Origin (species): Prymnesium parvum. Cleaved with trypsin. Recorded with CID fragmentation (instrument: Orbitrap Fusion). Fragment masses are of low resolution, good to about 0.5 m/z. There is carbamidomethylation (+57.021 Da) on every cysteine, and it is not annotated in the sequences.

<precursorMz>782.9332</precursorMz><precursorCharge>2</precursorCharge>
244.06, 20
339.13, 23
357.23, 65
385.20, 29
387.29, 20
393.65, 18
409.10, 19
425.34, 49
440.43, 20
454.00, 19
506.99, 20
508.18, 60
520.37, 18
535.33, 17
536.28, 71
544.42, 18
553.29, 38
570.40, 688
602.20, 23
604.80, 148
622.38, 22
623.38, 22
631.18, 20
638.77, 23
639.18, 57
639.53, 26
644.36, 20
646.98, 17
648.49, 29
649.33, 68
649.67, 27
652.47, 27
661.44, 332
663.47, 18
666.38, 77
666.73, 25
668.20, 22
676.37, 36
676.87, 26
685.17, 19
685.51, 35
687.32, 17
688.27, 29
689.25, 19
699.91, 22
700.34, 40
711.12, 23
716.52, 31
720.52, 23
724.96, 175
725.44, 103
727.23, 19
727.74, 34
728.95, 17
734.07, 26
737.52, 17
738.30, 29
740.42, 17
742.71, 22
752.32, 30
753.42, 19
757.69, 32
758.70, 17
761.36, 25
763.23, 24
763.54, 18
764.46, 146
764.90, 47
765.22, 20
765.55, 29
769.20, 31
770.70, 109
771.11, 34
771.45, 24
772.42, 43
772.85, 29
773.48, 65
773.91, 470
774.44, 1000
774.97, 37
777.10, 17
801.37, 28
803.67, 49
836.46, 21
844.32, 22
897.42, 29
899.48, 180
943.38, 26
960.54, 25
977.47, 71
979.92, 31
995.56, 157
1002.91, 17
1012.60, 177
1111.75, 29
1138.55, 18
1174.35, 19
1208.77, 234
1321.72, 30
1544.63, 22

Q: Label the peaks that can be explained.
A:
570.40  y5
773.91  parent-H2O 2+
661.44  y12 2+
1208.77  y11
899.48  y8
1012.60  y9
995.56  b9
604.80  y11 2+
764.46  b7-NH3
666.38  b6
536.28  b5-NH3
977.47  b9-H2O
649.33  b6-NH3
357.23  b3
553.29  b5
685.51  y6
1321.72  y12
648.49  b6-H2O
385.20  y3-NH3
1111.75  y10
339.13  b3-H2O
244.06  b2
535.33  b5-H2O

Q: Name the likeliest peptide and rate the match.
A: QDLPVIDVDPAVKR
Certainty: 99%

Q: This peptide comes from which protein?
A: Transketolase (AB1Y20_001619, A0AB34K965), residues 561 to 574.

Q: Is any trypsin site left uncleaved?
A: Uncut after K13; total 1.

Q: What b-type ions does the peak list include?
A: b2, b3, b5, b6 and b9.

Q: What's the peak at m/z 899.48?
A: Peak m/z 899.48 -> y8: the last 8 residues (DVDPAVKR), charge 1+.